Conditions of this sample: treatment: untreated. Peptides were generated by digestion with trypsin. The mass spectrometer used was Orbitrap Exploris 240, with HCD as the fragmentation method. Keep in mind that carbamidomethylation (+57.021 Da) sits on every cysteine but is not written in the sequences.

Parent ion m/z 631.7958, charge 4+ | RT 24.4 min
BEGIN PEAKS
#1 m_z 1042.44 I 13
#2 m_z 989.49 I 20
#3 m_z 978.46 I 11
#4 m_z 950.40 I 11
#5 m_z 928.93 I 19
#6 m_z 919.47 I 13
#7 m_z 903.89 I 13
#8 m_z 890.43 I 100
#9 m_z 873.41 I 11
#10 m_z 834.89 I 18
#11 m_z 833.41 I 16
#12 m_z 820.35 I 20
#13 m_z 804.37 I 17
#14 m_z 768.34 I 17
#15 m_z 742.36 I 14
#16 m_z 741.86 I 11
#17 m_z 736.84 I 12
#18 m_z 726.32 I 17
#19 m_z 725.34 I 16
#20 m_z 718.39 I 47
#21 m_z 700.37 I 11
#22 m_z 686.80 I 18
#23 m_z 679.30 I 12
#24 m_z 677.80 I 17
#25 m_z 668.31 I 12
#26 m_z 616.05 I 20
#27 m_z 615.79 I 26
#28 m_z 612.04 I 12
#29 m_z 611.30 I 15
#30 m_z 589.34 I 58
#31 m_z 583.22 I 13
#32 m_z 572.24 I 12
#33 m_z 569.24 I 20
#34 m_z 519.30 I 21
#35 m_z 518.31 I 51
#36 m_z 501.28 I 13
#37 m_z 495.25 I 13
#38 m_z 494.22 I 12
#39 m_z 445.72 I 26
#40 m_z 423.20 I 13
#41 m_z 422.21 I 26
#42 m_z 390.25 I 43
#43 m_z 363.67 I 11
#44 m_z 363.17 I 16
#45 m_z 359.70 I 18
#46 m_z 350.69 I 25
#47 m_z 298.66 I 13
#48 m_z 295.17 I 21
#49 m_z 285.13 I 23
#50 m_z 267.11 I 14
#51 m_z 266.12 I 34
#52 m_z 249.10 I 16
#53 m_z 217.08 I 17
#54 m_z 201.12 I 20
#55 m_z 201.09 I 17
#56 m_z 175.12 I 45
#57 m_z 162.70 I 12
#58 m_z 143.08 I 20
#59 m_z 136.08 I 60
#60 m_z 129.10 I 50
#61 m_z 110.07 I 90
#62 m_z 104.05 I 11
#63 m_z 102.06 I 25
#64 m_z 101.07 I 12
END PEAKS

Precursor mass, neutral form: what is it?
(m/z − 1.00728) × 4 = 2523.154 Da.

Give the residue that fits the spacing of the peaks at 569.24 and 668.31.
With a residue mass of 99.07, valine (V) matches the gap of 99.07.

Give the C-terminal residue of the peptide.
That is arginine (R).

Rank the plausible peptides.
1. HQGVM(ox)VGMGQ(deam)KDSYVGDEAQSKR | 0.98

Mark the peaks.
immonium Q 101.07, immonium E 102.06, immonium M 104.05, immonium H 110.07, immonium Y 136.08, y1 175.12, int. EA 201.09, b2-NH3 249.10, b2 266.12, b5^2 285.13, y5^2 295.17, y6-H2O^2 350.69, y6^2 359.70, b7^2 363.17, y3 390.25, b4 422.21, y8^2 445.72, y9^2 495.25, y4-NH3 501.28, y4 518.31, b5 569.24, y5 589.34, y11-H2O^2 611.30, prec-CH4SO^4 615.79, prec-CH4SO^4 isotope 616.05, b6 668.31, b13^2 686.80, y6-H2O 700.37, y6 718.39, b7 725.34, y13^2 741.86, y13^2 isotope 742.36, b14^2 768.34, y7 833.41, y15^2 834.89, y8-NH3 873.41, y8 890.43, b17^2 903.89, y17^2 928.93, y18^2 978.46, y9 989.49, b10 1042.44

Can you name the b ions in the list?
b2, b4, b5, b6, b7, b10, b13, b14 and b17.

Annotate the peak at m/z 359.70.
For m/z 359.70, the assignment is y6^2: the last 6 residues (EAQSKR), charge 2+.

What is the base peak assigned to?
The peak at m/z 890.43 belongs to y8, i.e. the last 8 residues (GDEAQSKR), charge 1+.